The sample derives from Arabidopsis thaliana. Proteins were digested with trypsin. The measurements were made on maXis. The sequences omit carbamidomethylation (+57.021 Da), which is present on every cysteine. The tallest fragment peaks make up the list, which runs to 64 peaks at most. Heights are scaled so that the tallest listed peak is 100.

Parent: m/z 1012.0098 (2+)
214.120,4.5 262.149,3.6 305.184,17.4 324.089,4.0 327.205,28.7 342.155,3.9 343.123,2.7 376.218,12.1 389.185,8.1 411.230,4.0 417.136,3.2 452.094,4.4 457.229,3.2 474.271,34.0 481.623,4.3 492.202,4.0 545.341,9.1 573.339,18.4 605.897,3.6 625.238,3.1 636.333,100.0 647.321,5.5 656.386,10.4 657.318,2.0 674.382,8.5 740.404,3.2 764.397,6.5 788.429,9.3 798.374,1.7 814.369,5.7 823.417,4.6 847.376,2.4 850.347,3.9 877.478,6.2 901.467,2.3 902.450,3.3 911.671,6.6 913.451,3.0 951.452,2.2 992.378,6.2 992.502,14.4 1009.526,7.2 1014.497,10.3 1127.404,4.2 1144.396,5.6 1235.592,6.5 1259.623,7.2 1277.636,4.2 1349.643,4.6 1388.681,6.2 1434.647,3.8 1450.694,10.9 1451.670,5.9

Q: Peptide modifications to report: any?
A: Nope.

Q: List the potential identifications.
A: VVQFVTNNEDLQPYAASK - 0.99

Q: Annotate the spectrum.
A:
y3	305.184
y4	376.218
y6	636.333
y7	764.397
y8	877.478
y9	992.502
y11	1235.592
y12	1349.643
y13	1450.694
b3	327.205
b4	474.271
b5	573.339
b6	674.382
b7	788.429
b11	1259.623
b9-NH3	1014.497
a5	545.341
internal-QPY	389.185

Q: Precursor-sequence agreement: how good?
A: Error -0.4 ppm vs. calculated m/z 1012.0102.

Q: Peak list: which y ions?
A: y3, y4, y6, y7, y8, y9, y11, y12 and y13.